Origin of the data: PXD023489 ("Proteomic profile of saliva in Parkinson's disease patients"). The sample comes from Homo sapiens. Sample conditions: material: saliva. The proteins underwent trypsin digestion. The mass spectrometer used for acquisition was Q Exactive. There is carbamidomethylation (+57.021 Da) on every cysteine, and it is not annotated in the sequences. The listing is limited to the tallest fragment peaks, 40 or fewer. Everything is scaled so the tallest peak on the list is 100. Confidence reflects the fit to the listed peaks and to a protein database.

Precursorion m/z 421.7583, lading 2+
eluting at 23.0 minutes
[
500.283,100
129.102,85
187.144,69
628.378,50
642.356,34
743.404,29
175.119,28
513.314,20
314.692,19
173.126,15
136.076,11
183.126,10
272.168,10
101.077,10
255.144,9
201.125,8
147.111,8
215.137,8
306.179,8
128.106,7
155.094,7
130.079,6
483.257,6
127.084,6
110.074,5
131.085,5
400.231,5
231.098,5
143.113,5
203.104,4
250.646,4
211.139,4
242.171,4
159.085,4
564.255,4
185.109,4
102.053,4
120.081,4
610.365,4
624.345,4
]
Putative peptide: TIKPLDR
Posterior probability: 0.70
Identified fragments: 175.12: y1, 187.14: a2, 215.14: b2, 250.65: y4++, 306.18: y5-NH3++, 314.69: y5++, 483.26: y4-NH3, 500.28: y4, 610.37: y5-H2O, 628.38: y5